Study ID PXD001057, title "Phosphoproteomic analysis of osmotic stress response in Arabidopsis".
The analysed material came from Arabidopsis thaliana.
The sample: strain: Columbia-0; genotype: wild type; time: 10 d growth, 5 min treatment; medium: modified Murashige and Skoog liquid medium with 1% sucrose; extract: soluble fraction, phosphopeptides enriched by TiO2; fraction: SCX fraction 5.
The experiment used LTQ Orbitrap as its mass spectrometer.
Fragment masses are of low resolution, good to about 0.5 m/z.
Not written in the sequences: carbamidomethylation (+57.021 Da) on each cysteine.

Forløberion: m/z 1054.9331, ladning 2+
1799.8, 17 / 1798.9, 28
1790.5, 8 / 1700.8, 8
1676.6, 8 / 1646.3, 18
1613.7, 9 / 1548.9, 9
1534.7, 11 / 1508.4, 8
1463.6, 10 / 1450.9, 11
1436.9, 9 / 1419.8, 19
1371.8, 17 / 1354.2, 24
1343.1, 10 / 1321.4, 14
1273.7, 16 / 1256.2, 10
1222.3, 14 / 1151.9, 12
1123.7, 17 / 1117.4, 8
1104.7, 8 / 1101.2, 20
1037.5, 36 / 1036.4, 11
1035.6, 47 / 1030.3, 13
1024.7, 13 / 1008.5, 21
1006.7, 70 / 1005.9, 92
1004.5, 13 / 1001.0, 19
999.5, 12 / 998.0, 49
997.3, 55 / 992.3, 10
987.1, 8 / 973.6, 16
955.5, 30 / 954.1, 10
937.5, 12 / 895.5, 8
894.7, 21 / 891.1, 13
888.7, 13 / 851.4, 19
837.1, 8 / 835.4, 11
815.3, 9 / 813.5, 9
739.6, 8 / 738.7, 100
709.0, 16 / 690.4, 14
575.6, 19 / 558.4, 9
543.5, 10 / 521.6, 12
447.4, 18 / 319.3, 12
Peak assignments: y3 (319.3), y4 (447.4), b5-H2O (543.5), y5-NH3 (558.4), y5 (575.6), b6 (690.4), y6 (738.7), y6 13C (739.6), b8-H3PO4 (888.7), y8 (894.7), y17++ (998.0), p-H3PO4++ (1005.9), y9 (1008.5), y10 (1123.7), b12-H3PO4 (1273.7), b12 (1371.8), y12 (1419.8), b13-H3PO4 (1436.9), y13-H3PO4 (1450.9), b13 (1534.7), y13 (1548.9), y14-H3PO4 (1613.7), y15-H3PO4 (1700.8), y15 (1798.9), y15 13C (1799.8)
Match: NPVSYES(ph)EDNGVYQQSGR - 99%
Chemical formula: C84H126N25O37P
Calculated monoisotopic mass: 2107.8484 Da
Precursor error: +1.5 ppm
Neutral mass: 2107.852 Da
Order not fixed by the main ion series: P2-V3, S4-Y5, S7-E8, G11-V12, S16-R18